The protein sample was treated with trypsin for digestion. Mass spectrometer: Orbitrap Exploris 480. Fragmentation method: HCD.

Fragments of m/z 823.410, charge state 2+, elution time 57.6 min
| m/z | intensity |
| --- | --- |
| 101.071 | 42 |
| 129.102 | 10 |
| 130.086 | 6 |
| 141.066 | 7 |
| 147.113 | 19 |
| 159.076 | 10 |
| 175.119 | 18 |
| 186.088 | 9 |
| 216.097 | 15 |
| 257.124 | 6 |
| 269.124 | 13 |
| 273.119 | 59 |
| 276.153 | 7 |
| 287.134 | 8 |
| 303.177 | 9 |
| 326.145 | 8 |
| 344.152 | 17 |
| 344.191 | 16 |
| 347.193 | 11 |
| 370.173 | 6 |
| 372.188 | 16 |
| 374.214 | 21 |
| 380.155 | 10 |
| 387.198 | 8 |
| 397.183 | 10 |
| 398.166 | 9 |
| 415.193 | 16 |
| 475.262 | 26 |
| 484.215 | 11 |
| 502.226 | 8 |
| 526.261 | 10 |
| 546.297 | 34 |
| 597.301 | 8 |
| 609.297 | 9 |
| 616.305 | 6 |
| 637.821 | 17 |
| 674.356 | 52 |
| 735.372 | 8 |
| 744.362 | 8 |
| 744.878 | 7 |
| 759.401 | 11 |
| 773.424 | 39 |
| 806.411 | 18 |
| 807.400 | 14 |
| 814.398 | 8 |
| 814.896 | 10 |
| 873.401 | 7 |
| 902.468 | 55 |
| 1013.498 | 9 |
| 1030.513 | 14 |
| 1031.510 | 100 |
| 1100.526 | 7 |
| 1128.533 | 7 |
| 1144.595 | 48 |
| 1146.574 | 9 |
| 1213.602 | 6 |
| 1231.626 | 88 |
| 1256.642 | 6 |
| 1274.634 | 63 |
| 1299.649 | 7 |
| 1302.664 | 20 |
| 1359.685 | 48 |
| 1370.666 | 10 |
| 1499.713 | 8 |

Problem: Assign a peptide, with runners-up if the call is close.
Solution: ASQGASLEEVQATAQR (prob. 99%)

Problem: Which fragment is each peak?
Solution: 101.071: imm Q, 141.066: b2-H2O, 159.076: b2, 175.119: y1, 186.088: QG internal, 216.097: SQ internal, 257.124: QGA internal, 269.124: b3-H2O, 273.119: SQG internal, 287.134: b3, 303.177: y2, 326.145: b4-H2O, 344.152: b4, 372.188: QATA internal, 374.214: y3, 387.198: a5, 397.183: b5-H2O, 398.166: b5-NH3, 415.193: b5, 475.262: y4, 484.215: b6-H2O, 502.226: b6, 546.297: y5, 597.301: b7-H2O, 674.356: y6, 735.372: y14-H2O++, 773.424: y7, 814.398: prec-H2O++, 814.896: prec-NH3++, 873.401: b9, 902.468: y8, 1013.498: y9-H2O, 1031.510: y9, 1100.526: b11, 1144.595: y10, 1231.626: y11, 1302.664: y12, 1359.685: y13

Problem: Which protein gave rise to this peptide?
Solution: PTS-dependent dihydroxyacetone kinase, dihydroxyacetone binding subunit (dhaK3, Q1MIG6, Rhizobium johnstonii), residues 166 to 181.

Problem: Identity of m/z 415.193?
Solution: Peak at m/z 415.193, assigned b5: the first 5 residues (ASQGA), charge 1+.

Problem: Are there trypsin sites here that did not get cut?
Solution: No.